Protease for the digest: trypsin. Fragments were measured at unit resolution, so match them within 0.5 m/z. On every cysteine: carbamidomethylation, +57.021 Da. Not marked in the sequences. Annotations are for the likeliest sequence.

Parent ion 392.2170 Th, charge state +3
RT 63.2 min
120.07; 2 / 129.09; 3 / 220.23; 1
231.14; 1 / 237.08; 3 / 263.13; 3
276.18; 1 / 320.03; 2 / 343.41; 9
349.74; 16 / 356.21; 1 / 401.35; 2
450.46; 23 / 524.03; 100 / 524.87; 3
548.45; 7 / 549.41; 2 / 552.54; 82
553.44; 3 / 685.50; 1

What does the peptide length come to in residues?
10 residues in total.

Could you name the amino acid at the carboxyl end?
It is arginine (R).

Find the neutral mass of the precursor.
First m/z − 1.00728, then × 3: 1173.629 Da.

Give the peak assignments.
| m/z | ion |
|---|---|
| 120.07 | imm. F |
| 129.09 | b2 |
| 276.18 | b3 |
| 343.41 | y5^2 |
| 349.74 | y8^3 |
| 401.35 | y3 |
| 450.46 | y7^2 |
| 524.03 | y8^2 |
| 548.45 | y4 |
| 549.41 | y4 13C |
| 552.54 | y9^2 |
| 685.50 | y5 |

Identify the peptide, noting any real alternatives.
AGFDVHFLLR (99%)

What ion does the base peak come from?
That peak, m/z 524.03, is y8^2: the last 8 residues (FDVHFLLR), charge 2+.

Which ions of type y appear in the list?
y3, y4, y5, y7, y8 and y9.

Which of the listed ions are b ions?
b2 and b3.